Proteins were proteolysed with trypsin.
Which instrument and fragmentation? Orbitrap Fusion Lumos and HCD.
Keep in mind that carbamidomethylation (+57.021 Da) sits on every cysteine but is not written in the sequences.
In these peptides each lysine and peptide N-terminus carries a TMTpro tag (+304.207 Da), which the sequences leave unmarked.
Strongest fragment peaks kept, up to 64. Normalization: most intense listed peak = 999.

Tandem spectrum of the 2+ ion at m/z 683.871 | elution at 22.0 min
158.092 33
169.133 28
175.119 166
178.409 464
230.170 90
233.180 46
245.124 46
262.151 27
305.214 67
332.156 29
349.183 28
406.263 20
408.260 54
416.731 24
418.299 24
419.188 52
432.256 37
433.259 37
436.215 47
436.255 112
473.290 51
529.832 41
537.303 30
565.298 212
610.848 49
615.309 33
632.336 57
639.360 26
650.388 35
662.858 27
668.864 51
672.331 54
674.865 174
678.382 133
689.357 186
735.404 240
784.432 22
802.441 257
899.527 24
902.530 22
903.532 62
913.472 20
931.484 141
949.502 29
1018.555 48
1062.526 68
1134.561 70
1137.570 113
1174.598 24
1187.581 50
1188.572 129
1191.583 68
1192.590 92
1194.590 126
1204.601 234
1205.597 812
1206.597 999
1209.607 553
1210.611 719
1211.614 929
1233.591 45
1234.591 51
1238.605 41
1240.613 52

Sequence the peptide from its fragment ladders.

The precursor, m/z 683.871 with charge state 2+, has neutral mass 1365.727 Da.

y ladder, read from the C-terminal end, beginning with water plus a proton (19.018):
y1 175.119: +156.101 = R
y2 262.151: +87.032 = S
y3 349.183: +87.032 = S
y4 436.215: +87.032 = S
y6 632.336: +196.121 = a mass that would fit P + V
y7 689.357: +57.021 = G
y8 802.441: +113.084 = L/I
y9 931.484: +129.043 = E
The whole peptide (MH+) lies 435.25 above the last y ion, matching M with the terminal +304.21

b ions: N-terminus first, starting mass one proton (1.007):
b1 436.255: +435.248 = M with the terminal +304.21
b2 565.298: +129.043 = E
b3 678.382: +113.084 = L/I
b4 735.404: +57.022 = G
b? 1018.555: +283.151 = a mass that would fit P + W
The gap from the last b ion to the whole peptide (MH+, less water) is 330.17, which corresponds to an open gap

That gives MELG<196.121>SSSR; these steps do not settle the rest. Any L could be I.

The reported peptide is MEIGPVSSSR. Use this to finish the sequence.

PV accounts for the 196.121 gap (calc. 196.121).
Its calculated mass is 1365.725 Da, and the precursor gives 1365.727.

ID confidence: confident
Peaks accounted for:
175.12 → y1+
262.15 → y2+
349.18 → y3+
436.22 → y4+
632.34 → y6+
689.36 → y7+
802.44 → y8+
931.48 → y9+
436.26 → b1+
565.30 → b2+
678.38 → b3+
735.40 → b4+
1018.56 → b7+
158.09 → y1-NH3+
245.12 → y2-NH3+
332.16 → y3-NH3+
419.19 → y4-NH3+
615.31 → y6-NH3+
672.33 → y7-NH3+
784.43 → y8-H2O+
913.47 → y9-H2O+
408.26 → a1+
537.30 → a2+
650.39 → a3+
674.87 → p-H2O++
305.21 → tag ion